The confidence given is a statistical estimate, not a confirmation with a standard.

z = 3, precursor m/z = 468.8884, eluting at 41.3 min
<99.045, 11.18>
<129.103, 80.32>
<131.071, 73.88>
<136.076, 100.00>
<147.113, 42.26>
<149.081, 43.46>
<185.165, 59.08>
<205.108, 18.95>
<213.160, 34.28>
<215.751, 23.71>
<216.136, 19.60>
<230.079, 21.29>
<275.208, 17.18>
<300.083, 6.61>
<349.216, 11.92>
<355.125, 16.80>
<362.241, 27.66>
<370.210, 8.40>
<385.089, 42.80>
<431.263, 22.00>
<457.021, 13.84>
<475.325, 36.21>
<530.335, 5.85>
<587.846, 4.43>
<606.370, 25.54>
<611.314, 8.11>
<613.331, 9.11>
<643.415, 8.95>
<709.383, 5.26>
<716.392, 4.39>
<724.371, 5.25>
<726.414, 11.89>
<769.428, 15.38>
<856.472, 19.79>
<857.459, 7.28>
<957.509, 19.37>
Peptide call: DNSMTSYMLSKK
Match confidence: 99%
Alternatives: none
PTMs: none
Formula: C58H97N15O21S2
Precursor mass error: +0.6 ppm
Share of listed intensity explained: 47%
Cleavages seen: 9 of 11
Protein: Heat shock protein 90 (PF3D7_0708400, Q8IC05)
Location: 640-651
Species: Plasmodium falciparum
Measured neutral mass: 1403.643 Da
Residues whose order the peaks leave open: D1-N2, S3-M4
Ions assigned: 147.113 is y1, 275.208 is y2, 362.241 is y3, 475.325 is y4, 606.370 is y5, 769.428 is y6, 856.472 is y7, 957.509 is y8, 230.079 is b2, 129.103 is y1-H2O, 300.083 is b3-NH3, 136.076 is immonium Y

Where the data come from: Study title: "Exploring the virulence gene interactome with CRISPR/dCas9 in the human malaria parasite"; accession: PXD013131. The sample material stems from Plasmodium falciparum 3D7. Sample conditions: strain: 3D7. Digest: trypsin. Instrument = Q Exactive HF-X; fragmentation = HCD.